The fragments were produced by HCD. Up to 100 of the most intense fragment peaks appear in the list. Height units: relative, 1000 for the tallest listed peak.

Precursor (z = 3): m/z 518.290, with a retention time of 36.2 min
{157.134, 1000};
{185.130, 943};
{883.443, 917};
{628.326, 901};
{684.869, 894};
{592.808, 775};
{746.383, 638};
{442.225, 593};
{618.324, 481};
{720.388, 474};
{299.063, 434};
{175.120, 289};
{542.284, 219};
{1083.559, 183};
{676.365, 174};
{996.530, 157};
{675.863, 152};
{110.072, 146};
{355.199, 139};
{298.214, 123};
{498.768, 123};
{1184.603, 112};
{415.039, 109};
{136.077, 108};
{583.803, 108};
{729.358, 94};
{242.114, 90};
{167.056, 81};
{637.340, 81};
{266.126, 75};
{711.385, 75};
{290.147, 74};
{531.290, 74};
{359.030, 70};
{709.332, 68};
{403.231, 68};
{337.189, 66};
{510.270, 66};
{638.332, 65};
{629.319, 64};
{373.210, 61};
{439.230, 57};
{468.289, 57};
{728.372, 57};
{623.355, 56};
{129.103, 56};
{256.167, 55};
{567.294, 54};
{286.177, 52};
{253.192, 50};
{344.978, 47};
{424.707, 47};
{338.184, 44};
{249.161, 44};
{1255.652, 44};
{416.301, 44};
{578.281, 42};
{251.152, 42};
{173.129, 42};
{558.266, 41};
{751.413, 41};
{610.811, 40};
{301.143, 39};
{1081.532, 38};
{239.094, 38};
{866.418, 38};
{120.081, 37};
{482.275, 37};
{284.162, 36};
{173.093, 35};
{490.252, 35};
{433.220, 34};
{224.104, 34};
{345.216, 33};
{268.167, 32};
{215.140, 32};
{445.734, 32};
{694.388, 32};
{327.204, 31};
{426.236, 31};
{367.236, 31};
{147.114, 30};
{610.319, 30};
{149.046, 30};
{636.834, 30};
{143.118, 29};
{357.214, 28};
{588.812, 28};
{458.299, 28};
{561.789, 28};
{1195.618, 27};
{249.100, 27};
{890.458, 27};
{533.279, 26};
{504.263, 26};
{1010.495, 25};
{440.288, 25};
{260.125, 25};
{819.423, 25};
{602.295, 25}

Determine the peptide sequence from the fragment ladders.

Neutral precursor mass: 1551.848 Da, from m/z 518.290 at charge 3+.

y-ion series, C-terminus onward, starting at 19.018 (water plus a proton):
y1 175.120: +156.102 = R
y2 290.147: +115.027 = D
y3 403.231: +113.084 = L/I
y4 531.290: +128.059 = Q
y5 618.324: +87.034 = S
y6 746.383: +128.059 = Q
y7 883.443: +137.060 = H
y8 996.530: +113.087 = L/I
y9 1083.559: +87.029 = S
y10 1184.603: +101.044 = T
y11 1255.652: +71.049 = A
Delta mass, final y ion to intact peptide (MH+): 297.20 = residues left unassigned

b series, N-terminal end first, starting from the mass of a proton (1.007):
b2 185.130: +184.123 = possibly A + L/I
b3 298.214: +113.084 = L/I

Combined: <gap 184.123>LATSLHQSQLDR. These steps give only the mass of each gap. L = Leu or Ile.

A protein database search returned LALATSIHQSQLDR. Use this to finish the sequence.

184.123 Da is LA, whose residues add up to 184.121.
Calculated mass 1551.837 Da; observed 1551.848 Da.

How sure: high, 99%
Interpreted peaks: Imm-H 110.07, a2 157.13, internal AT 173.09, y1 175.12, b2 185.13, internal ATS-H2O 242.11, internal IH 251.15, internal ALA 256.17, internal ATS 260.13, internal HQ 266.13, internal LAT-H2O 268.17, internal LAT 286.18, y2 290.15, b3 298.21, internal SIH 338.18, internal ALAT 357.21, internal LATS 373.21, y3 403.23, y7-H2O++ 433.22, internal TSIH 439.23, y7++ 442.23, y8-NH3++ 490.25, y8++ 498.77, y4 531.29, y9-H2O++ 533.28, y9++ 542.28, y10-H2O++ 583.80, y10++ 592.81, y5 618.32, b12-H2O++ 623.36, y11++ 628.33, y12-H2O++ 675.86, y12-H2O++ 13C 676.37, y12++ 684.87, y13-H2O++ 711.39, y13++ 720.39, y6-H2O 728.37, y6-NH3 729.36, y6 746.38, y7-NH3 866.42, y7 883.44, y8 996.53, y9 1083.56, y10 1184.60, y11 1255.65